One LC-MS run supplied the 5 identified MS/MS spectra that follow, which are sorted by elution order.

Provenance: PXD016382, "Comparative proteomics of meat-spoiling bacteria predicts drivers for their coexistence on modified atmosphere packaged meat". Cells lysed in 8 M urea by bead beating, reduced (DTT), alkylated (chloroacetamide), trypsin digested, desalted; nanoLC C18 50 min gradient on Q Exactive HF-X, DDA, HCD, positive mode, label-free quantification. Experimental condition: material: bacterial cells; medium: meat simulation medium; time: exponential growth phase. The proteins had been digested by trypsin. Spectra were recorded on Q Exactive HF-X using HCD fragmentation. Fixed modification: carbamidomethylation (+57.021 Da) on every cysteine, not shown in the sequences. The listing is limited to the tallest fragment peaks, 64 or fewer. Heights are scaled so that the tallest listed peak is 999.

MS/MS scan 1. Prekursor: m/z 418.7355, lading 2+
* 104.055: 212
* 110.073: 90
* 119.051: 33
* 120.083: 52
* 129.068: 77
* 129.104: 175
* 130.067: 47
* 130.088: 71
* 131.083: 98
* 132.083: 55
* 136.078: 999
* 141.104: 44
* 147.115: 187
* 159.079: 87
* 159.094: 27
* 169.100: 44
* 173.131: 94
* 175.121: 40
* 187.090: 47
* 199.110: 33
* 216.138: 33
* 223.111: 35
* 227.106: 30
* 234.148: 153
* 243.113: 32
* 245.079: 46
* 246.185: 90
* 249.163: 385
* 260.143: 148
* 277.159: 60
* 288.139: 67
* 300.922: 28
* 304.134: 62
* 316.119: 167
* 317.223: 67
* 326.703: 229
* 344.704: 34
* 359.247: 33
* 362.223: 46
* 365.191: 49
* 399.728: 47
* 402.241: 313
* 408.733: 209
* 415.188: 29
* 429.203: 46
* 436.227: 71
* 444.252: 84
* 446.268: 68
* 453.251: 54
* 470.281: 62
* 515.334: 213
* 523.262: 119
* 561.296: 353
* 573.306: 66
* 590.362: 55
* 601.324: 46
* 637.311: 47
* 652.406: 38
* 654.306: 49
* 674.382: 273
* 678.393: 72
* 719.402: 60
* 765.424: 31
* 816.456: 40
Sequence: ASYLPASK [0.95]
Ions assigned:
* 104.055: 212 [unknown]
* 110.073: 90 [unknown]
* 119.051: 33 [unknown]
* 120.083: 52 [unknown]
* 129.068: 77 [unknown]
* 129.104: 175 [y(1)-H2O]
* 130.067: 47 [unknown]
* 130.088: 71 [y(1)-NH3]
* 131.083: 98 [a(2)]
* 132.083: 55 [unknown]
* 136.078: 999 [immonium Y]
* 141.104: 44 [unknown]
* 147.115: 187 [y(1)]
* 159.079: 87 [b(2)]
* 159.094: 27 [unknown]
* 169.100: 44 [unknown]
* 173.131: 94 [unknown]
* 175.121: 40 [unknown]
* 187.090: 47 [unknown]
* 199.110: 33 [unknown]
* 216.138: 33 [y(2)-H2O]
* 223.111: 35 [unknown]
* 227.106: 30 [unknown]
* 234.148: 153 [y(2)]
* 243.113: 32 [unknown]
* 245.079: 46 [unknown]
* 246.185: 90 [unknown]
* 249.163: 385 [y(5)-H2O²⁺]
* 260.143: 148 [unknown]
* 277.159: 60 [unknown]
* 288.139: 67 [unknown]
* 300.922: 28 [unknown]
* 304.134: 62 [b(3)-H2O]
* 316.119: 167 [unknown]
* 317.223: 67 [unknown]
* 326.703: 229 [unknown]
* 344.704: 34 [unknown]
* 359.247: 33 [unknown]
* 362.223: 46 [unknown]
* 365.191: 49 [unknown]
* 399.728: 47 [unknown]
* 402.241: 313 [y(4)]
* 408.733: 209 [unknown]
* 415.188: 29 [unknown]
* 429.203: 46 [unknown]
* 436.227: 71 [unknown]
* 444.252: 84 [unknown]
* 446.268: 68 [unknown]
* 453.251: 54 [unknown]
* 470.281: 62 [unknown]
* 515.334: 213 [unknown]
* 523.262: 119 [unknown]
* 561.296: 353 [unknown]
* 573.306: 66 [unknown]
* 590.362: 55 [unknown]
* 601.324: 46 [unknown]
* 637.311: 47 [unknown]
* 652.406: 38 [unknown]
* 654.306: 49 [unknown]
* 674.382: 273 [unknown]
* 678.393: 72 [y(6)]
* 719.402: 60 [unknown]
* 765.424: 31 [y(7)]
* 816.456: 40 [unknown]
Probable second peptide in the scan: KVNQMMSAMSK (3+), giving y(3) at 365.19, y(4) at 436.23, b(4) at 470.28, y(5) at 523.26, b(5) at 601.32, y(6) at 654.31

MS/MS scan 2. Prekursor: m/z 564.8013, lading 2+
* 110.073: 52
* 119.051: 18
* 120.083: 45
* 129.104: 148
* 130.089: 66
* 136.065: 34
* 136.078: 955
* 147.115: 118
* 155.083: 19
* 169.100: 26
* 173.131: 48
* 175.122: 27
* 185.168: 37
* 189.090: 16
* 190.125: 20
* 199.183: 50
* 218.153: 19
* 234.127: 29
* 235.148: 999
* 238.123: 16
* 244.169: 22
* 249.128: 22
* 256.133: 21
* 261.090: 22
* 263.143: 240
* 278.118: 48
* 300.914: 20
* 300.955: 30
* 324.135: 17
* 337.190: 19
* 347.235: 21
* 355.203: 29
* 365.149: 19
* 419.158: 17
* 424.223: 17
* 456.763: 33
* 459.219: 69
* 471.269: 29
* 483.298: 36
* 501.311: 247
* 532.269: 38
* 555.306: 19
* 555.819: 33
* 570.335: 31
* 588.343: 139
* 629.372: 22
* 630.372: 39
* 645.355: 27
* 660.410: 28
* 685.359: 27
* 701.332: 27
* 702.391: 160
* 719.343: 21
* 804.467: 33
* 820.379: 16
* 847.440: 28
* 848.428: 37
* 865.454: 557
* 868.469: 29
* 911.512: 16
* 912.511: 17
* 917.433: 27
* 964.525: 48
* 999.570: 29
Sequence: YVYNSPGTVK via the M+1 peak [0.90]
Ions assigned:
* 110.073: 52 [unknown]
* 119.051: 18 [unknown]
* 120.083: 45 [unknown]
* 129.104: 148 [y(1)-H2O]
* 130.089: 66 [y(1)-NH3]
* 136.065: 34 [unknown]
* 136.078: 955 [immonium Y]
* 147.115: 118 [y(1)]
* 155.083: 19 [int PG]
* 169.100: 26 [unknown]
* 173.131: 48 [unknown]
* 175.122: 27 [unknown]
* 185.168: 37 [unknown]
* 189.090: 16 [unknown]
* 190.125: 20 [unknown]
* 199.183: 50 [unknown]
* 218.153: 19 [unknown]
* 234.127: 29 [unknown]
* 235.148: 999 [a(2)]
* 238.123: 16 [int PGT-H2O]
* 244.169: 22 [unknown]
* 249.128: 22 [unknown]
* 256.133: 21 [int PGT]
* 261.090: 22 [unknown]
* 263.143: 240 [b(2)]
* 278.118: 48 [int YN]
* 300.914: 20 [unknown]
* 300.955: 30 [unknown]
* 324.135: 17 [unknown]
* 337.190: 19 [unknown]
* 347.235: 21 [y(3)]
* 355.203: 29 [int PGTV]
* 365.149: 19 [int YNS]
* 419.158: 17 [unknown]
* 424.223: 17 [y(8)-H2O²⁺]
* 456.763: 33 [unknown]
* 459.219: 69 [unknown]
* 471.269: 29 [unknown]
* 483.298: 36 [y(5)-H2O]
* 501.311: 247 [y(5)]
* 532.269: 38 [unknown]
* 555.306: 19 [unknown]
* 555.819: 33 [unknown]
* 570.335: 31 [y(6)-H2O]
* 588.343: 139 [y(6)]
* 629.372: 22 [unknown]
* 630.372: 39 [unknown]
* 645.355: 27 [unknown]
* 660.410: 28 [unknown]
* 685.359: 27 [y(7)-NH3]
* 701.332: 27 [unknown]
* 702.391: 160 [y(7)]
* 719.343: 21 [unknown]
* 804.467: 33 [unknown]
* 820.379: 16 [unknown]
* 847.440: 28 [y(8)-H2O]
* 848.428: 37 [y(8)-NH3]
* 865.454: 557 [y(8)]
* 868.469: 29 [unknown]
* 911.512: 16 [unknown]
* 912.511: 17 [unknown]
* 917.433: 27 [unknown]
* 964.525: 48 [y(9)]
* 999.570: 29 [unknown]

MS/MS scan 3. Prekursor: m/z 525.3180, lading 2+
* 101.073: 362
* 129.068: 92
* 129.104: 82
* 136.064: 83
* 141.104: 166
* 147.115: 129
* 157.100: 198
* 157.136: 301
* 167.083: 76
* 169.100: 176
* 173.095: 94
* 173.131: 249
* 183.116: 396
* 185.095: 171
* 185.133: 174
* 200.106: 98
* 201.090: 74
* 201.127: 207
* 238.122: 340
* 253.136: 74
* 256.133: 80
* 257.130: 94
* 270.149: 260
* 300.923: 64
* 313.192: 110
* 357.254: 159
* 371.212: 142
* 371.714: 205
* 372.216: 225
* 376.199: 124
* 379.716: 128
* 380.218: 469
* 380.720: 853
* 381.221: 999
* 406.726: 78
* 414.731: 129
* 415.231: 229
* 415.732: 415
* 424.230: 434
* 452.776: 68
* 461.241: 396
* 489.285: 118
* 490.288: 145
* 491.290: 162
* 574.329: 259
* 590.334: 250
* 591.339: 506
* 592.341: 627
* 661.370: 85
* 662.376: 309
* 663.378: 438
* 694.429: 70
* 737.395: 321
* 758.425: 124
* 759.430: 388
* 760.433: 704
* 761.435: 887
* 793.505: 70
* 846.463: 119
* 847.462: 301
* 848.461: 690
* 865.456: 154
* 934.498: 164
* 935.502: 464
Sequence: GAQVSHLPLK [0.90]
Ions assigned:
* 101.073: 362 [a(2)]
* 129.068: 92 [b(2)]
* 129.104: 82 [y(1)-H2O]
* 136.064: 83 [unknown]
* 141.104: 166 [unknown]
* 147.115: 129 [y(1)]
* 157.100: 198 [unknown]
* 157.136: 301 [unknown]
* 167.083: 76 [unknown]
* 169.100: 176 [unknown]
* 173.095: 94 [unknown]
* 173.131: 249 [unknown]
* 183.116: 396 [unknown]
* 185.095: 171 [unknown]
* 185.133: 174 [unknown]
* 200.106: 98 [unknown]
* 201.090: 74 [unknown]
* 201.127: 207 [unknown]
* 238.122: 340 [unknown]
* 253.136: 74 [unknown]
* 256.133: 80 [unknown]
* 257.130: 94 [b(3)]
* 270.149: 260 [unknown]
* 300.923: 64 [unknown]
* 313.192: 110 [unknown]
* 357.254: 159 [y(3)]
* 371.212: 142 [unknown]
* 371.714: 205 [unknown]
* 372.216: 225 [unknown]
* 376.199: 124 [unknown]
* 379.716: 128 [unknown]
* 380.218: 469 [unknown]
* 380.720: 853 [unknown]
* 381.221: 999 [unknown]
* 406.726: 78 [unknown]
* 414.731: 129 [unknown]
* 415.231: 229 [unknown]
* 415.732: 415 [unknown]
* 424.230: 434 [unknown]
* 452.776: 68 [y(8)-NH3²⁺]
* 461.241: 396 [unknown]
* 489.285: 118 [unknown]
* 490.288: 145 [unknown]
* 491.290: 162 [unknown]
* 574.329: 259 [unknown]
* 590.334: 250 [unknown]
* 591.339: 506 [unknown]
* 592.341: 627 [unknown]
* 661.370: 85 [unknown]
* 662.376: 309 [unknown]
* 663.378: 438 [unknown]
* 694.429: 70 [y(6)]
* 737.395: 321 [unknown]
* 758.425: 124 [unknown]
* 759.430: 388 [unknown]
* 760.433: 704 [unknown]
* 761.435: 887 [unknown]
* 793.505: 70 [y(7)]
* 846.463: 119 [unknown]
* 847.462: 301 [unknown]
* 848.461: 690 [unknown]
* 865.456: 154 [unknown]
* 934.498: 164 [unknown]
* 935.502: 464 [unknown]

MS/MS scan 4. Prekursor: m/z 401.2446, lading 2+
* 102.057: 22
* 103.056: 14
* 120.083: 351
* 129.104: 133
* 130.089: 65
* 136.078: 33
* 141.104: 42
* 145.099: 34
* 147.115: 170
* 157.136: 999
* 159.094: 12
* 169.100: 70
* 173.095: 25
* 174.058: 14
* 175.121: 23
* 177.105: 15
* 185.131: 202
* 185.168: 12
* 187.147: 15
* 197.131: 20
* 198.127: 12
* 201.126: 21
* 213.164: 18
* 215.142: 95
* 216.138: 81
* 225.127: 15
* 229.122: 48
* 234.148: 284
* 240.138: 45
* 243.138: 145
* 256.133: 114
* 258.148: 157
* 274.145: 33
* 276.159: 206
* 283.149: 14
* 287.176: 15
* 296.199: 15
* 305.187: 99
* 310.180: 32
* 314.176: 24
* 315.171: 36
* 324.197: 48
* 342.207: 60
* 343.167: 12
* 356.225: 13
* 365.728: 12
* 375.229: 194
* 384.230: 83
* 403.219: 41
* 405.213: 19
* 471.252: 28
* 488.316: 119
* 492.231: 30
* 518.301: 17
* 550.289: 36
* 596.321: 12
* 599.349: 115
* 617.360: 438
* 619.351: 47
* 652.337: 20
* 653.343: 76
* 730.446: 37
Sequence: AIEIVEK [0.99]
Ions assigned:
* 102.057: 22 [immonium E]
* 103.056: 14 [unknown]
* 120.083: 351 [unknown]
* 129.104: 133 [y(1)-H2O]
* 130.089: 65 [y(1)-NH3]
* 136.078: 33 [unknown]
* 141.104: 42 [unknown]
* 145.099: 34 [unknown]
* 147.115: 170 [y(1)]
* 157.136: 999 [a(2)]
* 159.094: 12 [unknown]
* 169.100: 70 [unknown]
* 173.095: 25 [unknown]
* 174.058: 14 [unknown]
* 175.121: 23 [unknown]
* 177.105: 15 [unknown]
* 185.131: 202 [b(2)]
* 185.168: 12 [int IV-CO]
* 187.147: 15 [unknown]
* 197.131: 20 [unknown]
* 198.127: 12 [unknown]
* 201.126: 21 [int VE-CO]
* 213.164: 18 [int IV]
* 215.142: 95 [int IE-CO]
* 216.138: 81 [unknown]
* 225.127: 15 [int IE-H2O]
* 229.122: 48 [int VE]
* 234.148: 284 [unknown]
* 240.138: 45 [unknown]
* 243.138: 145 [int IE]
* 256.133: 114 [unknown]
* 258.148: 157 [y(2)-H2O]
* 274.145: 33 [unknown]
* 276.159: 206 [y(2)]
* 283.149: 14 [unknown]
* 287.176: 15 [unknown]
* 296.199: 15 [unknown]
* 305.187: 99 [unknown]
* 310.180: 32 [unknown]
* 314.176: 24 [b(3)]
* 315.171: 36 [unknown]
* 324.197: 48 [int EIV-H2O]
* 342.207: 60 [int EIV]
* 343.167: 12 [unknown]
* 356.225: 13 [int IEI]
* 365.728: 12 [y(6)²⁺]
* 375.229: 194 [y(3)]
* 384.230: 83 [unknown]
* 403.219: 41 [unknown]
* 405.213: 19 [unknown]
* 471.252: 28 [int EIVE]
* 488.316: 119 [y(4)]
* 492.231: 30 [unknown]
* 518.301: 17 [unknown]
* 550.289: 36 [unknown]
* 596.321: 12 [unknown]
* 599.349: 115 [y(5)-H2O]
* 617.360: 438 [y(5)]
* 619.351: 47 [unknown]
* 652.337: 20 [unknown]
* 653.343: 76 [unknown]
* 730.446: 37 [y(6)]

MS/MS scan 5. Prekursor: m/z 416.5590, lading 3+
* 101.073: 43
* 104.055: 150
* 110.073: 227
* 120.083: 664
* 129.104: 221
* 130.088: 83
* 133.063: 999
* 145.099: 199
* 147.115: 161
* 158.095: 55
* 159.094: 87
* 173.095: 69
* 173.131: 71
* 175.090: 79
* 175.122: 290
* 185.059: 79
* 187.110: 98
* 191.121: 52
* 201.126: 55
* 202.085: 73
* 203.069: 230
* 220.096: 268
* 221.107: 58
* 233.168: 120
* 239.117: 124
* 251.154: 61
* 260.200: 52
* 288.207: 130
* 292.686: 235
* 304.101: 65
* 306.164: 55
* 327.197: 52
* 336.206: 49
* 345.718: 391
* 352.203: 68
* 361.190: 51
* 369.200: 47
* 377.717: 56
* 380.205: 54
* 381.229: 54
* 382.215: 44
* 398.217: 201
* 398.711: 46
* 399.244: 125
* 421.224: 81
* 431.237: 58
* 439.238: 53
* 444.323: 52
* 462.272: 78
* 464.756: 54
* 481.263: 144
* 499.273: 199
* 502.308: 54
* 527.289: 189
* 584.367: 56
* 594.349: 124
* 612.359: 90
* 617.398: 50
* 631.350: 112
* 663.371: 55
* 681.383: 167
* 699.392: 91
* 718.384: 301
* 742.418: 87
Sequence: TAFWSKPPADK [0.99]
Ions assigned:
* 101.073: 43 [unknown]
* 104.055: 150 [unknown]
* 110.073: 227 [unknown]
* 120.083: 664 [immonium F]
* 129.104: 221 [y(1)-H2O]
* 130.088: 83 [y(1)-NH3]
* 133.063: 999 [unknown]
* 145.099: 199 [a(2)]
* 147.115: 161 [y(1)]
* 158.095: 55 [unknown]
* 159.094: 87 [immonium W]
* 173.095: 69 [b(2)]
* 173.131: 71 [unknown]
* 175.090: 79 [unknown]
* 175.122: 290 [unknown]
* 185.059: 79 [unknown]
* 187.110: 98 [unknown]
* 191.121: 52 [unknown]
* 201.126: 55 [unknown]
* 202.085: 73 [unknown]
* 203.069: 230 [unknown]
* 220.096: 268 [unknown]
* 221.107: 58 [unknown]
* 233.168: 120 [unknown]
* 239.117: 124 [unknown]
* 251.154: 61 [unknown]
* 260.200: 52 [unknown]
* 288.207: 130 [unknown]
* 292.686: 235 [unknown]
* 304.101: 65 [unknown]
* 306.164: 55 [unknown]
* 327.197: 52 [unknown]
* 336.206: 49 [unknown]
* 345.718: 391 [unknown]
* 352.203: 68 [unknown]
* 361.190: 51 [b(6)²⁺]
* 369.200: 47 [unknown]
* 377.717: 56 [unknown]
* 380.205: 54 [unknown]
* 381.229: 54 [unknown]
* 382.215: 44 [unknown]
* 398.217: 201 [unknown]
* 398.711: 46 [unknown]
* 399.244: 125 [unknown]
* 421.224: 81 [unknown]
* 431.237: 58 [unknown]
* 439.238: 53 [unknown]
* 444.323: 52 [unknown]
* 462.272: 78 [unknown]
* 464.756: 54 [y(8)²⁺]
* 481.263: 144 [unknown]
* 499.273: 199 [unknown]
* 502.308: 54 [unknown]
* 527.289: 189 [y(5)]
* 584.367: 56 [unknown]
* 594.349: 124 [unknown]
* 612.359: 90 [unknown]
* 617.398: 50 [unknown]
* 631.350: 112 [unknown]
* 663.371: 55 [unknown]
* 681.383: 167 [unknown]
* 699.392: 91 [unknown]
* 718.384: 301 [unknown]
* 742.418: 87 [y(7)]